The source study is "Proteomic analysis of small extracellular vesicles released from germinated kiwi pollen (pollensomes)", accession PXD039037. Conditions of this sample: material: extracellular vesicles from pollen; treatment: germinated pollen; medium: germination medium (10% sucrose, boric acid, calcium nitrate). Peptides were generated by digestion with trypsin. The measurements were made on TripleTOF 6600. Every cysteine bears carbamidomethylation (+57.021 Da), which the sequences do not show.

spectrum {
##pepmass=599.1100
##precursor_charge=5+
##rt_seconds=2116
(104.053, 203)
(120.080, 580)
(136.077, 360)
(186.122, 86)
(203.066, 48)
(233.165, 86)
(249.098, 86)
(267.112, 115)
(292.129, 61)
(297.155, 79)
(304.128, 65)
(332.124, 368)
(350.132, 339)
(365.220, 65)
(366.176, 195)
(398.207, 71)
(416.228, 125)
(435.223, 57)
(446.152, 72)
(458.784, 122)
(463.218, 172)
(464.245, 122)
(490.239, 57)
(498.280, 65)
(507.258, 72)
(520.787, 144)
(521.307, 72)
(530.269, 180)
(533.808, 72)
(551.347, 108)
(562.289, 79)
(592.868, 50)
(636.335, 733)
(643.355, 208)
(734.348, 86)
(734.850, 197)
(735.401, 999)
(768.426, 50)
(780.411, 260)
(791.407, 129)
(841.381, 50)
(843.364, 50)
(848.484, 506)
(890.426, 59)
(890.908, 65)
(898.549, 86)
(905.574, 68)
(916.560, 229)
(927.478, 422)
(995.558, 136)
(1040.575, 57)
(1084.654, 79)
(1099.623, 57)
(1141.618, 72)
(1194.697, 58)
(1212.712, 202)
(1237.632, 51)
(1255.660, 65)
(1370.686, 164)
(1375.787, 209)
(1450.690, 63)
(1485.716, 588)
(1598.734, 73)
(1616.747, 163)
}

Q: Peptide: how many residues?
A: It has 26 residues.

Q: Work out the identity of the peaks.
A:
416.23 y4
530.27 y5 +N
643.36 y6 +L
780.41 y7 +H
927.48 y8 +F
464.25 y8²⁺
1040.58 y9 +I
520.79 y9²⁺
1141.62 y10 +T
1255.66 y11 +N
1370.69 y12 +D
1485.72 y13 +D
1616.75 y14 +M
890.43 y15²⁺ +Y
267.11 b2 +EH
366.18 b3 +V
916.56 b8
458.78 b8²⁺
1084.65 b10 +PA
1212.71 b11 +Q
1375.79 b12 +Y
398.21 y4-H2O
1237.63 y11-H2O
734.35 y13-H2O²⁺
734.85 y13-NH3²⁺
1598.73 y14-H2O
249.10 b2-H2O
898.55 b8-H2O
1194.70 b11-H2O
292.13 internal-QY
297.16 internal-PAQ
446.15 internal-DDNT
104.05 imm M
120.08 imm F
136.08 imm Y

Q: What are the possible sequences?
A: EHVIKPVIPAQYMDDNTIFHLNPSGR
Confidence: 0.99
Looks chimeric with: DSFLVNGVAFK, charge 2, m/z 598.82; its peaks: b2 203.07, y3 365.22, b4 463.22, y5 521.31, b5 562.29